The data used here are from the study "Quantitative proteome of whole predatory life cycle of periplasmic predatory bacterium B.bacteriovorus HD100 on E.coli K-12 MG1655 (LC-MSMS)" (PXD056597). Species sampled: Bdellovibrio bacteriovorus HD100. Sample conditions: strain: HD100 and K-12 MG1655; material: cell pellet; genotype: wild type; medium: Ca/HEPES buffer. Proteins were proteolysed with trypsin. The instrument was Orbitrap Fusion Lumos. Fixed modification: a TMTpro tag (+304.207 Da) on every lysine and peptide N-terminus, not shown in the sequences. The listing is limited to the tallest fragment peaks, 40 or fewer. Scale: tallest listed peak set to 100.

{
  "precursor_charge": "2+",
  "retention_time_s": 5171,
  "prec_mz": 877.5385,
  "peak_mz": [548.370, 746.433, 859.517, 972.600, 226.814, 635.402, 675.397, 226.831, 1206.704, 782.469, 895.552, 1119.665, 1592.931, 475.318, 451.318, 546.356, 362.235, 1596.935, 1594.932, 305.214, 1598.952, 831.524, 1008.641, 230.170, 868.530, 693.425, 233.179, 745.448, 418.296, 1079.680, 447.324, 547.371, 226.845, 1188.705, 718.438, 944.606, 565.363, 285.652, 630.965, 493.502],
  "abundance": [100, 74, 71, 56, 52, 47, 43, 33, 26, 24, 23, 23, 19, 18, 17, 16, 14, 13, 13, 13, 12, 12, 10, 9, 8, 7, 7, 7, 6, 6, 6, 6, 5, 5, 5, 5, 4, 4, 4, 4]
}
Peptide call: GLAEAILFSPK
Probability correct: 0.99
Error: -0.6 ppm; Matched intensity: 75%; Backbone bonds with an ion: 10 of 10; Species: Bdellovibrio bacteriovorus; Order not shown by the fragments: none
Ions assigned: 548.370 [y2]; 746.433 [b5]; 859.517 [b6]; 972.600 [b7]; 635.402 [y3]; 675.397 [b4]; 1206.704 [b9]; 782.469 [y4]; 895.552 [y5]; 1119.665 [b8]; 475.318 [b2]; 451.318 [y1]; 546.356 [b3]; 362.235 [b1]; 305.214 [intact tag]; 831.524 [a6]; 1008.641 [y6]; 868.530 [precursor-H2O 2+]; 1079.680 [y7]; 447.324 [a2]; 718.438 [a5]; 944.606 [a7]